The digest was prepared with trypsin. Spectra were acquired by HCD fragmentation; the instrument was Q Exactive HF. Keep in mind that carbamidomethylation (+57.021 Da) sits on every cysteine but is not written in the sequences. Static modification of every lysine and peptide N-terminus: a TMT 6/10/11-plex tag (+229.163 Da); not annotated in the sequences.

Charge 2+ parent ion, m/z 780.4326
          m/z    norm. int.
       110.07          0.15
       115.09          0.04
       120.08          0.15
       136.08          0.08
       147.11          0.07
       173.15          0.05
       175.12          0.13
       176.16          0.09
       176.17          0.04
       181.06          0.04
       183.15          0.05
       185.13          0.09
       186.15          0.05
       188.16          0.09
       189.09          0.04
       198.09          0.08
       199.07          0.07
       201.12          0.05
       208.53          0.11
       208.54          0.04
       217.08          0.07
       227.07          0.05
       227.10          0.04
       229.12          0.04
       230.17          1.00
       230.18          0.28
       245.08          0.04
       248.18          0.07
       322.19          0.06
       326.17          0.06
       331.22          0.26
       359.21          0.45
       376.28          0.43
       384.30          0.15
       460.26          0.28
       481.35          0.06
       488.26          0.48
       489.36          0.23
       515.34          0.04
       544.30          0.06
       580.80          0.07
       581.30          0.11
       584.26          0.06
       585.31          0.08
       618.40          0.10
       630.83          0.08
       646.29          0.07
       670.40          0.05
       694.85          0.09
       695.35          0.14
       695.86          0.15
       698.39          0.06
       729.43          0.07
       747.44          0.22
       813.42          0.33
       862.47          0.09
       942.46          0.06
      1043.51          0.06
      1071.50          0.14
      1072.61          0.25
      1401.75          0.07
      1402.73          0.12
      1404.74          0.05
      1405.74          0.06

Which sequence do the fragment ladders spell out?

Precursor m/z 780.4326, charge 2+, neutral mass 1558.851 Da.

Start at 19.018 (water plus a proton) and follow the y series from the C-terminus:
y1 376.28: +357.26 = K(+229.16)
y2 489.36: +113.08 = L/I
y3 618.40: +129.04 = E
y4 747.44: +129.04 = E
y5 862.47: +115.03 = D
y7 1072.61: +210.14 = a gap that fits L/I + P (order open)
Intact peptide (MH+) less the final y ion: 487.25 = a gap consistent with E + E, after taking off the terminal +229.16

Beginning at a proton (1.007), read the b ions from the N-terminus:
b1 359.21: +358.20 = E with the terminal +229.16
b2 488.26: +129.05 = a gap consistent with E
b3 585.31: +97.05 = P
b4 698.39: +113.08 = L/I
b5 813.42: +115.03 = D
b6 942.46: +129.04 = E
b7 1071.50: +129.04 = E
What is left from the last b ion to MH+ less water: 470.35 = a gap that fits K(+229.16) + L/I (order open)

These singly charged ions give only part of the sequence: E<129.05>PLDEELK. L stands for leucine or isoleucine, which have the same mass.

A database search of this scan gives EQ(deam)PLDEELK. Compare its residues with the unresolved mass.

Gap 129.05 -> Q(deam) (129.043)
Its calculated mass is 1558.850 Da, and the precursor gives 1558.851.

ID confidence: confident, 99%
Fragment assignments:
201.12: int(LD-CO)
217.08: int(DE-CO)
227.07: int(DE-H2O)
227.10: int(Q(deam)P)
229.12: int(LD)
230.17: intact tag
245.08: int(DE)
326.17: int(PLD)
331.22: a1
359.21: b1
376.28: y1
460.26: a2
488.26: b2
489.36: y2
584.26: int(PLDEE)
585.31: b3
618.40: y3
670.40: a4
698.39: b4
729.43: y4-H2O
747.44: y4
813.42: b5
862.47: y5
942.46: b6
1043.51: a7
1071.50: b7
1072.61: y7